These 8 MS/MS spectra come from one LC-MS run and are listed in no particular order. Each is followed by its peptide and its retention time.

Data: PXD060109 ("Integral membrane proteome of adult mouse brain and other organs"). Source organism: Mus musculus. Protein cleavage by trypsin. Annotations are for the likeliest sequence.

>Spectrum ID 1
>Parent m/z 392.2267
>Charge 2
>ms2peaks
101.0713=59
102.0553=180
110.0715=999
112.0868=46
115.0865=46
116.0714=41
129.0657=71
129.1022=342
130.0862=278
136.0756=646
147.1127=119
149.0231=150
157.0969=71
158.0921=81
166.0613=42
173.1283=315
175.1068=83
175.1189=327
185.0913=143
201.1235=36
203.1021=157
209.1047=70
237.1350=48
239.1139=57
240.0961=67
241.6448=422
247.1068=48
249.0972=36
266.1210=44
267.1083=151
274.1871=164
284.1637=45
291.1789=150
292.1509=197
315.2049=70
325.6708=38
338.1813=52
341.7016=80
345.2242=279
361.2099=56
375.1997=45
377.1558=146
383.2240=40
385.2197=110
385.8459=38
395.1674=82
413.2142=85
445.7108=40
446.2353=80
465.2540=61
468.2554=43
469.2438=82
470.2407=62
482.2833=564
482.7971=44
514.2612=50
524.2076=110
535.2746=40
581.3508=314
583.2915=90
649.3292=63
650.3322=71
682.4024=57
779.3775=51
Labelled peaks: 110.0715 imm. H, 112.0868 imm. R-NH3, 158.0921 y1-NH3, 175.1068 a2, 175.1189 y1, 185.0913 b2-H2O, 203.1021 b2, 274.1871 y2, 291.1789 y5^2+, 341.7016 y6^2+, 383.2240 parent-H2O^2+, 581.3508 y5, 682.4024 y6
Proposed sequence: TTHAVVR
Assignment confidence: 0.85
Competing matches: other - 0.15
Retention time: 18.8 min

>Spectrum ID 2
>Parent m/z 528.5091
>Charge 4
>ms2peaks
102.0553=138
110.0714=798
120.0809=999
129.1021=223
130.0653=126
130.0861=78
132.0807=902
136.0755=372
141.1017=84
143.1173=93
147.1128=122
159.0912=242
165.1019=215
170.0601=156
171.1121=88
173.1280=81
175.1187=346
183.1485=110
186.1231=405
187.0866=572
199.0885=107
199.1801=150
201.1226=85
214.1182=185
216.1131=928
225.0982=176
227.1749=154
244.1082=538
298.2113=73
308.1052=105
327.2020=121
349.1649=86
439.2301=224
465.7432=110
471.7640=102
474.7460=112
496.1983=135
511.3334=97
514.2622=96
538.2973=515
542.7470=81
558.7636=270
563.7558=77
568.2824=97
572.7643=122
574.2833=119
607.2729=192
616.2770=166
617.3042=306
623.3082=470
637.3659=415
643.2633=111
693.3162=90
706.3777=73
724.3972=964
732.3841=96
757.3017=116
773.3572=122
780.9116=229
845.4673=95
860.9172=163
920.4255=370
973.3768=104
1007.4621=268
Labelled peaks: 110.0714 imm. H, 120.0809 imm. F, 136.0755 imm. Y, 159.0912 imm. W, 175.1187 y1, 199.1801 int(LL-CO), 216.1131 a2, 225.0982 int(SH), 227.1749 int(LL), 244.1082 b2, 308.1052 int(FC(+57.02)), 439.2301 y3, 465.7432 y8-H2O^2+, 474.7460 y8^2+, 538.2973 y4, 574.2833 y14^3+, 607.2729 int(WFC(+57.02)L), 623.3082 y15^3+, 637.3659 y5, 724.3972 y6, 780.9116 y13^2+, 860.9172 y14^2+
Proposed sequence: GWFC(+57.02)LLRDDSHSVVYTR
Assignment confidence: 0.99
Retention time: 111.0 min

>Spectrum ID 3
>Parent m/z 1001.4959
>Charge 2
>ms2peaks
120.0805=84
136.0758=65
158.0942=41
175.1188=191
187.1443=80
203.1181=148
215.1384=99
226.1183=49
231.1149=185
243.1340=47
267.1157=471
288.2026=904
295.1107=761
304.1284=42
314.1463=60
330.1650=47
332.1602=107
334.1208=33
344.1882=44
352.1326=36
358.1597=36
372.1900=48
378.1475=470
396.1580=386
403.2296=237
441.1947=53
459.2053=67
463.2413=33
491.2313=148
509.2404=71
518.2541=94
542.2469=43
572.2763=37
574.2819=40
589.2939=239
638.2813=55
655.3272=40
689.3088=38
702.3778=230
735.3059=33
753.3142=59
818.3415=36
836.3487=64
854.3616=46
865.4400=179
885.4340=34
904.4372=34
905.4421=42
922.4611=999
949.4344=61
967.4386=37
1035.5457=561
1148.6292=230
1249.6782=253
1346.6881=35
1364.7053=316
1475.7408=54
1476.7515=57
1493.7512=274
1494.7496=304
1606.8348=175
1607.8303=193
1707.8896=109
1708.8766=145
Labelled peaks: 120.0805 imm. F, 136.0758 imm. Y, 158.0942 y1-NH3, 175.1188 y1, 187.1443 int(TL-CO), 215.1384 int(TL), 231.1149 b2-CH4SO, 243.1340 int(LE), 267.1157 a2, 288.2026 y2, 295.1107 b2, 330.1650 int(DTL), 332.1602 b3-CH4SO, 358.1597 int(LED), 378.1475 b3-H2O, 396.1580 b3, 403.2296 y3, 459.2053 int(TLED), 491.2313 b4-H2O, 509.2404 b4, 518.2541 y4, 589.2939 y5, 638.2813 b5, 689.3088 b6-CH4SO, 702.3778 y6, 735.3059 b6-H2O, 753.3142 b6, 836.3487 b7-H2O, 854.3616 b7, 865.4400 y7, 905.4421 y8-NH3, 922.4611 y8, 949.4344 b8-H2O, 967.4386 b8, 1035.5457 y9, 1148.6292 y10, 1249.6782 y11, 1346.6881 y12-H2O, 1364.7053 y12, 1475.7408 y13-H2O, 1476.7515 y13-H2O iso1, 1493.7512 y13, 1494.7496 y13 iso1, 1606.8348 y14, 1607.8303 y14 iso1, 1707.8896 y15
Proposed sequence: M(+15.99)FTLEDTLLGYIADDLR
Assignment confidence: 0.99
Retention time: 144.4 min

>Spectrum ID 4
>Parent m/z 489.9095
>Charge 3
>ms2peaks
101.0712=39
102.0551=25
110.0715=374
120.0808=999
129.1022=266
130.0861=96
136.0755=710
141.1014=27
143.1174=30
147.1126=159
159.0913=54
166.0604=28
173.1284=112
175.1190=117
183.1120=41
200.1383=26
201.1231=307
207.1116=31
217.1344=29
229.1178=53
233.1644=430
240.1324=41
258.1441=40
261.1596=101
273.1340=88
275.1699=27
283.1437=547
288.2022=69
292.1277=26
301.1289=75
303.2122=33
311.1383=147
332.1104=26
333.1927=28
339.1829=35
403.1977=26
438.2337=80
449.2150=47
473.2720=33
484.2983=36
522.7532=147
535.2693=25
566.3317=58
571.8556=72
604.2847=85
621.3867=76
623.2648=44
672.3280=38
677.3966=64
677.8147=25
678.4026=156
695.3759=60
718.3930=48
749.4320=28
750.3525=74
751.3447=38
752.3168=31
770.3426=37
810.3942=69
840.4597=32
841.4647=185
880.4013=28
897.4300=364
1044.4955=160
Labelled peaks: 101.0712 imm. Q, 102.0551 imm. E, 120.0808 imm. F, 129.1022 y1-H2O, 130.0861 y1-NH3, 136.0755 imm. Y, 147.1126 y1, 233.1644 a2, 258.1441 y2-NH3, 261.1596 b2, 275.1699 y2, 283.1437 int(FY-CO), 292.1277 int(YQ), 311.1383 int(FY), 332.1104 int(SDE), 339.1829 y5-H2O^2+, 438.2337 y3, 449.2150 y7^2+, 522.7532 y8^2+, 566.3317 y4, 604.2847 y9^2+, 677.8147 y10^2+, 695.3759 y5, 810.3942 y6, 880.4013 y7-NH3, 897.4300 y7, 1044.4955 y8
Proposed sequence: LFYFSDEKYQK
Assignment confidence: 0.99
Retention time: 83.3 min

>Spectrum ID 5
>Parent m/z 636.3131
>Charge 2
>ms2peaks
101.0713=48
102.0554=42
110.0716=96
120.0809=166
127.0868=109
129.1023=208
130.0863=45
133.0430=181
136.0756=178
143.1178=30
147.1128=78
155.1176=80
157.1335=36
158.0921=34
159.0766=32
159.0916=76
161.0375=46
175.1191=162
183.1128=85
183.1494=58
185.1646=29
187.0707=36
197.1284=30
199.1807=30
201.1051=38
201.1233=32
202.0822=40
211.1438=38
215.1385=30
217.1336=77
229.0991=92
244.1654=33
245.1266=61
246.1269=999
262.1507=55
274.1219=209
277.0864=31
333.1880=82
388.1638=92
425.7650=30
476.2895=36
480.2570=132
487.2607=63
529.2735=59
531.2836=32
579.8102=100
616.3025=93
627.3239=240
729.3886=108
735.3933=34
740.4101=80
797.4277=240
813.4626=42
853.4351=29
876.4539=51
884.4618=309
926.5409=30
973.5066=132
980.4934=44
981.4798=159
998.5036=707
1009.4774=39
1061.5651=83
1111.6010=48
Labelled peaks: 120.0809 imm. F, 133.0430 a1, 158.0921 y1-NH3, 159.0766 int(AS), 175.1191 y1, 202.0822 int(NS), 245.1266 y2-NH3, 246.1269 a2, 262.1507 y2, 274.1219 b2, 333.1880 y3, 388.1638 b3, 480.2570 y4, 627.3239 y5, 740.4101 y6, 797.4277 y7, 884.4618 y8, 980.4934 y9-H2O, 981.4798 y9-NH3, 998.5036 y9
Proposed sequence: C(+57.02)LNSGLFFASR
Assignment confidence: 0.99
Likely co-fragmented peptide: GELPFLSPEGAR (2+), giving 187.0707 b2, 529.2735 y5, 616.3025 y6, 729.3886 y7, 876.4539 y8, 973.5066 y9
Retention time: 101.6 min

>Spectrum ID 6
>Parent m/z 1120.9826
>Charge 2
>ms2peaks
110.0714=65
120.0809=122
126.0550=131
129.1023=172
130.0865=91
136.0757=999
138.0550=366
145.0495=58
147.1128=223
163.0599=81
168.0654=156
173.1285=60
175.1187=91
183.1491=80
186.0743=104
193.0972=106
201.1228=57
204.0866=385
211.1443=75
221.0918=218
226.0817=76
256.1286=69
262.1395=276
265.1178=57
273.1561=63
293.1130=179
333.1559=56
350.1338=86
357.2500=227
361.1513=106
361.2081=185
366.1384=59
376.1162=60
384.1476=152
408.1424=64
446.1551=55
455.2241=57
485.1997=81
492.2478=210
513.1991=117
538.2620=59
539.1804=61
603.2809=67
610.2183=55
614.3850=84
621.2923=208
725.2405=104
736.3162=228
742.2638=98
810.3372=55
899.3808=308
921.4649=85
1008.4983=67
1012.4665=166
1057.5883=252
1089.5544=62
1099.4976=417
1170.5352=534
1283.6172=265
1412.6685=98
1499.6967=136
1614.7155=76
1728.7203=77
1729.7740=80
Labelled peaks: 129.1023 y1-H2O, 130.0865 y1-NH3, 136.0757 imm. Y, 147.1128 y1, 173.1285 int(SL-CO), 193.0972 a2, 201.1228 int(SL), 221.0918 b2, 262.1395 y2, 265.1178 int(YE-CO), 293.1130 int(YE), 350.1338 int(GYE), 361.2081 y3, 376.1162 int(DEM), 408.1424 int(YDE), 446.1551 int(ENDS), 485.1997 a4, 492.2478 y4, 513.1991 b4, 539.1804 int(YDEM), 603.2809 y5-H2O, 610.2183 b5-NH3, 621.2923 y5, 725.2405 b6-NH3, 736.3162 y6, 742.2638 b6, 899.3808 y7, 1012.4665 y8, 1099.4976 y9, 1170.5352 y10, 1283.6172 y11, 1412.6685 y12, 1499.6967 y13, 1614.7155 y14
Proposed sequence: YGYENDSEIASLYDEMVDK
Assignment confidence: 0.99
Retention time: 132.5 min

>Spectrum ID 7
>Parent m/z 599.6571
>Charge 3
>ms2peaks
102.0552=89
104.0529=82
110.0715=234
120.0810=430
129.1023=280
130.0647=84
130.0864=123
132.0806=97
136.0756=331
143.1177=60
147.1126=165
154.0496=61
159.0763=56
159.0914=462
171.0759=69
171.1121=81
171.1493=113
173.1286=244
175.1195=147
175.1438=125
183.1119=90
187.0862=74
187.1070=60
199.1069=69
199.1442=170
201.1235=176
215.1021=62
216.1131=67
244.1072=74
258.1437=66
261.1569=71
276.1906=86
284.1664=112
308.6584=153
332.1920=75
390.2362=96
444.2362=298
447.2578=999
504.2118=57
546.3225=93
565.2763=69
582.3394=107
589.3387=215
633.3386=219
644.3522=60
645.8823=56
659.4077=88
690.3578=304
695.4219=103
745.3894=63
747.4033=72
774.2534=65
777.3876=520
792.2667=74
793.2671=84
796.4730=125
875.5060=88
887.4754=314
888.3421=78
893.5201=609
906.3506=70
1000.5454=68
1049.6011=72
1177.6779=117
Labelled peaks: 104.0529 imm. M, 110.0715 imm. H, 129.1023 y1-H2O, 130.0864 y1-NH3, 147.1126 y1, 173.1286 a2, 183.1119 b2-H2O, 201.1235 b2, 258.1437 int(TGV), 284.1664 y2, 447.2578 y8^2+, 582.3394 y5, 690.3578 y13-NH3^2+, 695.4219 y6, 796.4730 y7, 875.5060 y8-H2O, 893.5201 y8, 1049.6011 y10
Proposed sequence: LSTVDMTGVPTLANLHK
Assignment confidence: 0.99
Retention time: 102.8 min

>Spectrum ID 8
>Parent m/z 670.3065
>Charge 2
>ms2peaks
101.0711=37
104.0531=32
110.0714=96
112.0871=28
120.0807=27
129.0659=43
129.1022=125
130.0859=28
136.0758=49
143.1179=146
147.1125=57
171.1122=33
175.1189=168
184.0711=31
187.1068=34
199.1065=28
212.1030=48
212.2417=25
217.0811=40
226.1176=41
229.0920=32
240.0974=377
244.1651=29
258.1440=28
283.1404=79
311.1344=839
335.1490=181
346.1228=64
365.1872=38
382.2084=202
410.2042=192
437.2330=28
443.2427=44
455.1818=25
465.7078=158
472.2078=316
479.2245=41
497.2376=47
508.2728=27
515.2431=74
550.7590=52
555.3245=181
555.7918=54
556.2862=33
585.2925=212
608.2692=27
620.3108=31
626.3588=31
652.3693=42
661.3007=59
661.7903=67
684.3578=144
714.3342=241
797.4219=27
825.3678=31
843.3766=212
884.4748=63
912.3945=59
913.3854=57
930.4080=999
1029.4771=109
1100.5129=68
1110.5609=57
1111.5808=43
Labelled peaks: 101.0711 imm. Q, 110.0714 imm. H, 112.0871 imm. R-NH3, 143.1179 int(AV-CO), 171.1122 int(AV), 175.1189 y1, 187.1068 int(VS), 212.1030 a2, 217.0811 int(SE), 240.0974 b2, 258.1440 int(AVS), 283.1404 a3, 311.1344 b3, 335.1490 y2, 346.1228 int(SEE), 382.2084 a4, 410.2042 b4, 455.1818 y3-NH3, 465.7078 y7^2+, 472.2078 y3, 479.2245 b5-H2O, 497.2376 b5, 515.2431 y8^2+, 550.7590 y9^2+, 585.2925 y4, 608.2692 b6-H2O, 661.3007 parent-H2O^2+, 661.7903 parent-NH3^2+, 714.3342 y5, 825.3678 y6-H2O, 843.3766 y6, 912.3945 y7-H2O, 913.3854 y7-NH3, 930.4080 y7, 1029.4771 y8, 1100.5129 y9
Proposed sequence: (-17.03)-QQAVSEEIHC(+57.02)R
Assignment confidence: 0.99
Retention time: 54.7 min